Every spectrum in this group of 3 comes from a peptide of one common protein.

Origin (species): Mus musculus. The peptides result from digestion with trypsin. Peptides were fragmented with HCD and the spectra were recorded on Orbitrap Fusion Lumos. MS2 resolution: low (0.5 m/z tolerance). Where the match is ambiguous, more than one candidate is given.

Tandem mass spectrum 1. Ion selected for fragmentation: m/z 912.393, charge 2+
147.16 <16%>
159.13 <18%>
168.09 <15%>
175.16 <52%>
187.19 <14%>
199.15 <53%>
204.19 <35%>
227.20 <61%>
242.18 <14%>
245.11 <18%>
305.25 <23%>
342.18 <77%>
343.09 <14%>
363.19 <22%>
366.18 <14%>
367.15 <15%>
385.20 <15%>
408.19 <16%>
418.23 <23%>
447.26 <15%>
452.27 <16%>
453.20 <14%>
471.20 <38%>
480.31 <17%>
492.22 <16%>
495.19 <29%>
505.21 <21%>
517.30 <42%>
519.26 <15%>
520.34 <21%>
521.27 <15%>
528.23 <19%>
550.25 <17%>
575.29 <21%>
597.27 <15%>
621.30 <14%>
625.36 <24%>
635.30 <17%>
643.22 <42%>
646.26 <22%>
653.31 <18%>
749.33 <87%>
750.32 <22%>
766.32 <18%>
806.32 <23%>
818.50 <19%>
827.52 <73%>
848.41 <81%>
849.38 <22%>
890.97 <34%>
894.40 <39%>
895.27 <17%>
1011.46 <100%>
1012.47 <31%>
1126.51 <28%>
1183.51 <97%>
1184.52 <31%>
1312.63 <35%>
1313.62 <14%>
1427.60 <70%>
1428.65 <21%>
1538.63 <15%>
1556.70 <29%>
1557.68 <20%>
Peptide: VAPEDEGDYVCEVQDR
Confidence: 0.99
Fragment assignments: 175.16 is y1, 418.23 is y3, 517.30 is y4, 646.26 is y5, 749.33 is y6, 848.41 is y7, 1011.46 is y8, 1126.51 is y9, 1183.51 is y10, 1312.63 is y11, 1427.60 is y12, 1556.70 is y13, 827.52 is y14²⁺, 1538.63 is y13-H2O, 818.50 is y14-H2O²⁺, 495.19 is b5-NH3, 750.32 is y6 13C, 849.38 is y7 13C, 1012.47 is y8 13C, 1184.52 is y10 13C, 1313.62 is y11 13C, 1428.65 is y12 13C, 1557.68 is y13 13C

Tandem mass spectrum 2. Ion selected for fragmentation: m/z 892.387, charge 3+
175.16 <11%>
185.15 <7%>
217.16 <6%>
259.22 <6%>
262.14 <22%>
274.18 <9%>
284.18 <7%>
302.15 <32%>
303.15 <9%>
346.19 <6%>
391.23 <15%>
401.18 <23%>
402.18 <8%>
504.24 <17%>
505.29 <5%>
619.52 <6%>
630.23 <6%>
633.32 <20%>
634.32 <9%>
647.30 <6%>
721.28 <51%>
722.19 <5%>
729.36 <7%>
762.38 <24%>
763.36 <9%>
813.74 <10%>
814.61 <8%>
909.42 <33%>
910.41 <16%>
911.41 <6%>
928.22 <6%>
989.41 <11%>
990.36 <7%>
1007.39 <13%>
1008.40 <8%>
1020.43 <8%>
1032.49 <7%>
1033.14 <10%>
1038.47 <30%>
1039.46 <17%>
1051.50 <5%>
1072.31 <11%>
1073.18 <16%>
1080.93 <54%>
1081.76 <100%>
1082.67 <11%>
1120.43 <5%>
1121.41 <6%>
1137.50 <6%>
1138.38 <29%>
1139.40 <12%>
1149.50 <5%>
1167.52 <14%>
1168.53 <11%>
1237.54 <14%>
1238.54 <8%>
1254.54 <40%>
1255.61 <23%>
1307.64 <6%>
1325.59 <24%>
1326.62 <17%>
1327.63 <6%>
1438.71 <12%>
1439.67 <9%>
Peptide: ASMDNQTDSGMVLASEEFEELESR
Confidence: 0.99
Fragment assignments: 175.16 is y1, 262.14 is y2, 391.23 is y3, 504.24 is y4, 633.32 is y5, 762.38 is y6, 909.42 is y7, 1038.47 is y8, 1167.52 is y9, 1254.54 is y10, 1325.59 is y11, 1438.71 is y12, 647.30 is b6, 1007.39 is b10, 1138.38 is b11, 619.52 is b12²⁺, 1020.43 is y8-H2O, 1149.50 is y9-H2O, 1307.64 is y11-H2O, 630.23 is b6-NH3, 989.41 is b10-H2O, 1120.43 is b11-H2O, 1121.41 is b11-NH3, 1237.54 is b12 or y10-NH3, 505.29 is y4 13C, 634.32 is y5 13C, 763.36 is y6 13C, 910.41 is y7 13C, 1008.40 is b10 13C, 1039.46 is y8 13C, 1139.40 is b11 13C, 1168.53 is y9 13C, 1255.61 is y10 13C, 1326.62 is y11 13C, 1439.67 is y12 13C

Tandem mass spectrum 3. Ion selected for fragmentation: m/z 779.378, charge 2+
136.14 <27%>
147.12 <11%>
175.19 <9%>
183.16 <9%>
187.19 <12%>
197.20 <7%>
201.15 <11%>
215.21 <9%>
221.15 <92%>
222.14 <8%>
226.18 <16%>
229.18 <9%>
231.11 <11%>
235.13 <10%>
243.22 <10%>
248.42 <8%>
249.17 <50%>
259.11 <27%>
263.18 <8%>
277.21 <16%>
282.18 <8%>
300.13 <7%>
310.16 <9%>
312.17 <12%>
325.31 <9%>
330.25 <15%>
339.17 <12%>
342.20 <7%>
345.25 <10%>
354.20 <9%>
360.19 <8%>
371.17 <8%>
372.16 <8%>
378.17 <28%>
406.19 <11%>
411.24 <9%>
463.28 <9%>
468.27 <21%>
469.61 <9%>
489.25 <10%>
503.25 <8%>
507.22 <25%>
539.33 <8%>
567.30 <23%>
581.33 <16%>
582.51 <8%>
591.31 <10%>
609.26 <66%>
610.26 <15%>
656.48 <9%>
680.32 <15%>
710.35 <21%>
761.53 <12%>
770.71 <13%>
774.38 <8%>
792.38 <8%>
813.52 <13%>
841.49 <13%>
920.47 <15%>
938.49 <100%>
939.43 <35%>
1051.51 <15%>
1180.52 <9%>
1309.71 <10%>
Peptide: TFEELPMTPTTYK
Confidence: 0.99
Fragment assignments: 147.12 is y1, 310.16 is y2, 411.24 is y3, 609.26 is y5, 710.35 is y6, 841.49 is y7, 938.49 is y8, 1051.51 is y9, 1180.52 is y10, 1309.71 is y11, 249.17 is b2, 378.17 is b3, 507.22 is b4, 920.47 is y8-H2O, 231.11 is b2-H2O, 360.19 is b3-H2O, 489.25 is b4-H2O, 221.15 is a2, 136.14 is Imm-Y, 610.26 is y5 13C, 939.43 is y8 13C

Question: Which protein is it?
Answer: Vascular endothelial growth factor receptor 3 (Flt4, P35917).

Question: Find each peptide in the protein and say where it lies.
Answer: VAPEDEGDYVCEVQDR (643-658), TFEELPMTPTTYK (1254-1266), ASMDNQTDSGMVLASEEFEELESR (1267-1290).

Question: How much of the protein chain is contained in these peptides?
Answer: Covered: 53 of 1363 residues = 4%.